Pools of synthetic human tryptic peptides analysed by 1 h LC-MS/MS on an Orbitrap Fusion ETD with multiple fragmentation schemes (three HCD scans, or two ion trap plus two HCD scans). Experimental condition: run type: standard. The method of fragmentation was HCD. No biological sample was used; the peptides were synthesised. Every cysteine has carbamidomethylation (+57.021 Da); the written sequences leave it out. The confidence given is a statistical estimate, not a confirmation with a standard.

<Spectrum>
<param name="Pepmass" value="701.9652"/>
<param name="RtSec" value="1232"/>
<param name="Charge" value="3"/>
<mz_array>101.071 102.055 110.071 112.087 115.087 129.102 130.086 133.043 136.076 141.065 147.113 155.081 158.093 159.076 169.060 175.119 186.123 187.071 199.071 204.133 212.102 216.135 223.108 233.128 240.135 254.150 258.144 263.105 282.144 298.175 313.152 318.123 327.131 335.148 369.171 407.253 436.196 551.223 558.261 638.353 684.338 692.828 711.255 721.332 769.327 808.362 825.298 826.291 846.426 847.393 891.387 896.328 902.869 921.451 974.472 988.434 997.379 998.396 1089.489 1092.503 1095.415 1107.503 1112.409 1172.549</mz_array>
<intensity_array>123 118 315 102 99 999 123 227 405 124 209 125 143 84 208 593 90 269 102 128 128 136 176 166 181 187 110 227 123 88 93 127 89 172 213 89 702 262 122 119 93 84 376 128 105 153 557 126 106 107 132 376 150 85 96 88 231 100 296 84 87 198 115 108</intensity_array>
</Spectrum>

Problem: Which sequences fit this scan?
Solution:
1) EGLSYRTGQDTANCDTCR: very strong, 99%

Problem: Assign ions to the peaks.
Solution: y3 at 436.196 | y1 at 175.119 | y6 at 825.298 | immonium Y at 136.076 | y7 at 896.328 | y5 at 711.255 | b10-H2O at 1089.489 | b2 at 187.071 | y4 at 551.223 | y8 at 997.379 | immonium C(cam) at 133.043 | b2-H2O at 169.060 | b10 at 1107.503 | int GLS-H2O at 240.135 | y2 at 335.148 | y15(2+) at 902.869 | y1-NH3 at 158.093 | y2-NH3 at 318.123 | b3-H2O at 282.144 | immonium Q at 101.071 | a1 at 102.055 | y9 at 1112.409 | int GLS at 258.144 | b8-NH3 at 847.393 | immonium R-NH3 at 112.087 | b9-H2O at 974.472 | a2 at 159.076

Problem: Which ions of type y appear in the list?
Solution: y1, y2, y3, y4, y5, y6, y7, y8, y9 and y15.

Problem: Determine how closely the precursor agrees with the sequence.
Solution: Theoretical m/z 701.9655; mass error -0.4 ppm.

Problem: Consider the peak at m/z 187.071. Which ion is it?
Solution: Ion b2 is the peak at m/z 187.071: the first 2 residues (EG), charge 1+.